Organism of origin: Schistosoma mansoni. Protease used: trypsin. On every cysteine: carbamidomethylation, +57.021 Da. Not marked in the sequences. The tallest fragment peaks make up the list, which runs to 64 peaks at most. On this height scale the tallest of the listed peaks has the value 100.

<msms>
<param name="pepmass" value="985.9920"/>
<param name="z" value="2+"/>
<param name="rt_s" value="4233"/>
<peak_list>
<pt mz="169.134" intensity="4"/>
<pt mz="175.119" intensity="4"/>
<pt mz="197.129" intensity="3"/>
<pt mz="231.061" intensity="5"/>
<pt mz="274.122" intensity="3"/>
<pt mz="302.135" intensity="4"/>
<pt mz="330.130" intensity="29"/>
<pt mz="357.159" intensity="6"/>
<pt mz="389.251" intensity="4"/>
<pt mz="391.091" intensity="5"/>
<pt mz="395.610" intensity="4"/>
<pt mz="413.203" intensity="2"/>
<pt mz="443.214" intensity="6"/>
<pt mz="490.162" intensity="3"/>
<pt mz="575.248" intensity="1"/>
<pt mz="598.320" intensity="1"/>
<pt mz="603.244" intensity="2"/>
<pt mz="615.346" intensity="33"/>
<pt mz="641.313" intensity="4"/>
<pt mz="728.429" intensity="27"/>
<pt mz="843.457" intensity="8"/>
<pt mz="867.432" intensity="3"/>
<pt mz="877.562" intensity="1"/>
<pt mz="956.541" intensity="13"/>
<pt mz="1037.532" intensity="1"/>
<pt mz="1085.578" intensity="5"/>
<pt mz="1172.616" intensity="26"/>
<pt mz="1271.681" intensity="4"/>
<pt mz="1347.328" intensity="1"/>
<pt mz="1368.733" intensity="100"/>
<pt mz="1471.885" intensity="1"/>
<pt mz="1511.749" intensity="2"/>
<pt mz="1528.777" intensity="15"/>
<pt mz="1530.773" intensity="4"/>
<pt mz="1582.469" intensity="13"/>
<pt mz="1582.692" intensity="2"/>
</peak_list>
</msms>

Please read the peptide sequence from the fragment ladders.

Precursor neutral mass is 1969.969 Da (m/z 985.9920, charge state 2+).

y ladder, starting at 19.018 for water plus a proton, read from the C-terminus:
y1 175.119: +156.101 = R
y3 389.251: +214.132 = a gap (could be L/I + T, in either order)
y5 615.346: +226.095 = a gap (could be E + P, in either order)
y6 728.429: +113.083 = L/I
y7 843.457: +115.028 = D
y8 956.541: +113.084 = L/I
y9 1085.578: +129.037 = E
y10 1172.616: +87.038 = S
y11 1271.681: +99.065 = V
y12 1368.733: +97.052 = P
y13 1528.777: +160.044 = C(+57.02)
MH+ exceeds the last y ion by 442.20, corresponding to a gap that this step does not resolve

b series read N-terminus first; origin at a proton (1.007):
b2 231.061: +230.054 = maybe D + D
b3 330.130: +99.069 = V
b4 443.214: +113.084 = L/I
b5 603.244: +160.030 = C(+57.02)

Putting the steps together: [230.054]VLCPVSELDL[226.095][214.132]R. This is not a full sequence. Mass does not tell L from I, so L stands for either.

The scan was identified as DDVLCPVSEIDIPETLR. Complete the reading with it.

DD accounts for the 230.054 gap (calc. 230.054).
PE accounts for the 226.095 gap (calc. 226.095).
TL accounts for the 214.132 gap (calc. 214.132).
Whole peptide: calculated 1969.967 Da, measured 1969.969.

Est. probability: 99%
Identified fragments:
169.134: int(PV-CO)
175.119: y1
197.129: int(PV)
231.061: b2
274.122: int(LC)
302.135: a3
330.130: b3
357.159: int(CPV)
389.251: y3
413.203: int(PVSE)
443.214: b4
575.248: a5
598.320: y5-NH3
603.244: b5
615.346: y5
641.313: int(PVSEID)
728.429: y6
843.457: y7
956.541: y8
1085.578: y9
1172.616: y10
1271.681: y11
1368.733: y12
1511.749: y13-NH3
1528.777: y13